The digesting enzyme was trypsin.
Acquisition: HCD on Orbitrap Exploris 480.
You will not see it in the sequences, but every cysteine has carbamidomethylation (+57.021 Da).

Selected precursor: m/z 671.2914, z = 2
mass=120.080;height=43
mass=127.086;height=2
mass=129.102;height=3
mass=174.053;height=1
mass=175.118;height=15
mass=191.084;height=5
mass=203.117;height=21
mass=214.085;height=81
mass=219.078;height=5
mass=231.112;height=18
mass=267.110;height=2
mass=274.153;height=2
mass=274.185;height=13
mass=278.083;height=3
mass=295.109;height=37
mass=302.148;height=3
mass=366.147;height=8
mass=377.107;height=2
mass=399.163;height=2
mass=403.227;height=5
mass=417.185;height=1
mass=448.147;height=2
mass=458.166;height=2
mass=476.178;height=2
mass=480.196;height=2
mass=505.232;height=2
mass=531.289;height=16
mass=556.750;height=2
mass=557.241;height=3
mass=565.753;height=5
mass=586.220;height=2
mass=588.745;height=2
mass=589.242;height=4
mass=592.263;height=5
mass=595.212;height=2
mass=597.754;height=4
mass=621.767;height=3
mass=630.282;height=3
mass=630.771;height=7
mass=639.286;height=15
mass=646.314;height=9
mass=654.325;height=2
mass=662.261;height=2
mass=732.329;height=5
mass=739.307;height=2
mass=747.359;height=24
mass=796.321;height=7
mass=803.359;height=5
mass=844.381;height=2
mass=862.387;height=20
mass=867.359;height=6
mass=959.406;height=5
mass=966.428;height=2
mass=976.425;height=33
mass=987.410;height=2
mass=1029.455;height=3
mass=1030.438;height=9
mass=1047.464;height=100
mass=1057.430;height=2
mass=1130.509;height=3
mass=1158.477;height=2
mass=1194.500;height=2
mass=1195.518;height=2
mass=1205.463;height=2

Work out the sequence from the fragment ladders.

The precursor sits at m/z 671.2914 with charge 2+, so the neutral mass is 1340.568 Da.

Series: y; read from: C-terminus; start: water plus a proton (19.018):
y1 175.118: +156.100 = R
y2 274.185: +99.067 = V
y3 403.227: +129.042 = E
y4 531.289: +128.062 = Q
y5 646.314: +115.025 = D
y6 747.359: +101.045 = T
y7 862.387: +115.028 = D
y8 976.425: +114.038 = N
y9 1047.464: +71.039 = A
y10 1194.500: +147.036 = M(+15.99)
Delta mass, final y ion to intact peptide (MH+): 147.08 = F

b ladder, starting at 1.007 for a proton, read from the N-terminus:
b2 295.109: +294.102 = a gap that could be F + M(+15.99), or M + Y
b3 366.147: +71.038 = A
b5 595.212: +229.065 = a gap that could be D + N

The peptide in the match is FM[Oxidation]ANDTDQEVR, at 1340.567 Da by calculation.

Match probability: 0.99
Peak identities:
immonium F 120.08
y(1) 175.12
M[Oxidation]A-CO internal 191.08
M[Oxidation]A internal 219.08
b(2)-CH4SO 231.11
y(2) 274.19
b(2) 295.11
b(3)-CH4SO 302.15
b(3) 366.15
y(3) 403.23
M[Oxidation]AND internal 448.15
y(4) 531.29
y(10)-CH4SO^2+ 565.75
y(10)-H2O^2+ 588.75
y(10)-NH3^2+ 589.24
b(5) 595.21
y(10)^2+ 597.75
precursor-CH4SO^2+ 639.29
y(5) 646.31
y(6) 747.36
y(7)-H2O 844.38
y(7) 862.39
y(8)-NH3 959.41
y(8) 976.43
y(9)-H2O 1029.46
y(9)-NH3 1030.44
y(9) 1047.46
y(10)-CH4SO 1130.51
y(10) 1194.50